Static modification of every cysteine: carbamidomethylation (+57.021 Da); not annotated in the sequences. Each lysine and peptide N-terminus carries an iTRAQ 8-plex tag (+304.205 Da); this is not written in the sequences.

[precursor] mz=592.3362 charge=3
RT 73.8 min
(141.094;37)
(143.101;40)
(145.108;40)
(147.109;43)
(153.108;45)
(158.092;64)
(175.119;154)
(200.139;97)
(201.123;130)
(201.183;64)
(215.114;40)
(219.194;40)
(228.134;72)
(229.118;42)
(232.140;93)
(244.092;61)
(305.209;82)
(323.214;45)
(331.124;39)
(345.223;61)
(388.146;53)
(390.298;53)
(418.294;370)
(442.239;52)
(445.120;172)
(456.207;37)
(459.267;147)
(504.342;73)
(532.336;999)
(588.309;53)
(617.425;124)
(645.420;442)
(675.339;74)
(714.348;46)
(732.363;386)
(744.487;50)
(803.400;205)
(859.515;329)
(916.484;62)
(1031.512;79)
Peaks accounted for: 158.092: y1-NH3, 175.119: y1, 200.139: int NL-CO, 201.123: int DL-CO, 215.114: y2-NH3, 228.134: int NL, 229.118: int DL, 232.140: y2, 244.092: int EN, 305.209: tag ion, 331.124: int SEN, 345.223: y3, 388.146: int GSEN, 390.298: a1, 418.294: b1, 442.239: y4-NH3, 459.267: y4, 504.342: a2, 532.336: b2, 588.309: y5, 617.425: a3, 645.420: b3, 675.339: y6, 714.348: y7-H2O, 732.363: y7, 744.487: b4, 803.400: y8, 859.515: b5, 916.484: y9, 1031.512: y10
Possible peptides: {"LNLVDLAGSENIGR": "99%"}
PTMs: only the fixed ones | Elemental formula: C69[13C]7H131N22[15N]O25 | Theoretical neutral mass: 1773.9892 Da | Matched intensity: 89% | Bond coverage: 13 of 13 | Neutral mass: 1773.987 Da | Residues the ladder does not order: none

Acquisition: The specimen is from Rattus rattus. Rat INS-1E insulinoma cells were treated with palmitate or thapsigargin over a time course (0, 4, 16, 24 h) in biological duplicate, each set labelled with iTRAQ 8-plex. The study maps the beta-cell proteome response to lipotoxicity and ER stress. Conditions of this sample: material: INS-1E insulinoma cells; strain: INS-1E. The digest was prepared with trypsin. Fragmentation by HCD; spectra measured on LTQ Orbitrap Velos.